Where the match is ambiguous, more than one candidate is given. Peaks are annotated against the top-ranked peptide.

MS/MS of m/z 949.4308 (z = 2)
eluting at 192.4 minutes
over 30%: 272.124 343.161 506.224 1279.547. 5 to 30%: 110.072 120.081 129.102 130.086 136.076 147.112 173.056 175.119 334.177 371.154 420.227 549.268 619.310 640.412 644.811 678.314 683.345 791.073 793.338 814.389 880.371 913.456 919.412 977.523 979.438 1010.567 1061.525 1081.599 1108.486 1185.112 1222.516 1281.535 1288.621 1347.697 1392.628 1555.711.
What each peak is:
129.10 y1-H2O
130.09 y1-NH3
136.08 immonium Y
147.11 y1
173.06 b1
272.12 b2
334.18 internal VAY
343.16 b3
420.23 y3
506.22 b4
549.27 y4
619.31 b5
678.31 y5
793.34 y6
880.37 y7
919.41 b8
979.44 y8
1108.49 y9
1222.52 y10
1279.55 y11
1392.63 y12
Best match: (carb)-EVAYLGNEVSDEEC(cam)LK
Confidence in the match: secure
PTMs: carbamylation on the N-terminus and carbamidomethylation on C14; Molecular formula: C79H124N20O32S; Precursor error: +3.1 ppm; Bonds covered: 14 of 15; Taxon: Homo sapiens; Precursor neutral mass: 1896.847 Da; Order not fixed by the main ion series: C14-L15

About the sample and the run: Material from Homo sapiens was analysed. Experimental condition: material: cell line; strain: SNU119. The protease used was trypsin. Ion dissociation was performed by HCD.